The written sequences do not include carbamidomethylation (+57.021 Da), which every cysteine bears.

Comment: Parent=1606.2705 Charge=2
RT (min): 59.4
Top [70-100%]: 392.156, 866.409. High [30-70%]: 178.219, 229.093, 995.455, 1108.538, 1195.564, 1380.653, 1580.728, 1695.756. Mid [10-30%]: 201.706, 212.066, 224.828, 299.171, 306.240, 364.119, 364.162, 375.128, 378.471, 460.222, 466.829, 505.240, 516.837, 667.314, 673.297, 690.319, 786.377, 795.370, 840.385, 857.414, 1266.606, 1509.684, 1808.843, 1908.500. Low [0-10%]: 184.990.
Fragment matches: 667.314 [y5], 795.370 [y6], 866.409 [y7], 995.455 [y8], 1108.538 [y9], 1195.564 [y10], 1266.606 [y11], 1380.653 [y12], 1509.684 [y13], 1580.728 [y14], 1695.756 [y15], 1808.843 [y16], 229.093 [b2], 392.156 [b3], 505.240 [b4], 690.319 [b6], 212.066 [b2-17], 375.128 [b3-17], 673.297 [b6-17], 786.377 [b7-17], 857.414 [b8-17], 364.162 [a3], 299.171 [internal LQG]
ID: NNYLQGLASLTDLLDAENASLEAQNNYTR (0.99)
Modified residues: none; Elemental formula: C136H215N39O51; Precursor error: -5.1 ppm; Matched intensity: 82%; Bonds covered: 16 of 28; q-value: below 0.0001; From protein: Outer membrane efflux protein (Fjoh_1266, A5FKH5); Position in protein: 392-420; Taxon: Flavobacterium johnsoniae; Measured neutral mass: 3210.526 Da; Stretches of unproven order: Q5-G6, L7-L13, N25-R29

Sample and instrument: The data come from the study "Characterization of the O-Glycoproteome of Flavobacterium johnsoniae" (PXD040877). This sample is of Flavobacterium johnsoniae UW101 origin. Experimental condition: strain: UW101; extract: SDS-PAGE gel bands, trypsin digest. The protease used was trypsin. The measurements were made on Orbitrap Fusion Lumos.